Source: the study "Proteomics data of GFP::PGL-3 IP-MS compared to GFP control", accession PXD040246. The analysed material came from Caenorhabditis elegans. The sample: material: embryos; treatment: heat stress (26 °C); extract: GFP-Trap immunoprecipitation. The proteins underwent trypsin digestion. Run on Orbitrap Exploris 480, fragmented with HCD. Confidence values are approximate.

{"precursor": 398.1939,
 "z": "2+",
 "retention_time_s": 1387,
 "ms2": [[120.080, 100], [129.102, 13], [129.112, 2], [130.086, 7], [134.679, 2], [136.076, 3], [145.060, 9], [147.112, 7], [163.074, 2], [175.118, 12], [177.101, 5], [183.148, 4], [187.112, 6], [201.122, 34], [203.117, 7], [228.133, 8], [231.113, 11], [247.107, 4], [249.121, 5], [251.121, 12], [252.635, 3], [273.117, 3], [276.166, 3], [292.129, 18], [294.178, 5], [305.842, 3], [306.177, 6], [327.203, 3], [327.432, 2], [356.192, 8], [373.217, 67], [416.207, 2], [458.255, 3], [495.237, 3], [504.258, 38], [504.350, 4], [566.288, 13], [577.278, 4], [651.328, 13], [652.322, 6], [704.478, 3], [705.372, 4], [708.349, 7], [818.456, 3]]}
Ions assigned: 175.118: y1 | 276.166: y2 | 373.217: y3 | 504.258: y4 | 252.635: y4²⁺ | 651.328: y5 | 708.349: y6 | 145.060: b2 | 292.129: b3 | 356.192: y3-NH3 | 120.080: Imm-F | 129.112: Imm-R
Sequence: SGFMPTR
Match confidence: very high
Other possibilities: none
Chemical formula: C34H54N10O10S | Mass error: -1.6 ppm | Share of listed intensity explained: 58% | Source protein: Serine/threonine-protein kinase plk-1 (plk-1, P34331) | Position in protein: 291-297 | Precursor neutral mass: 794.373 Da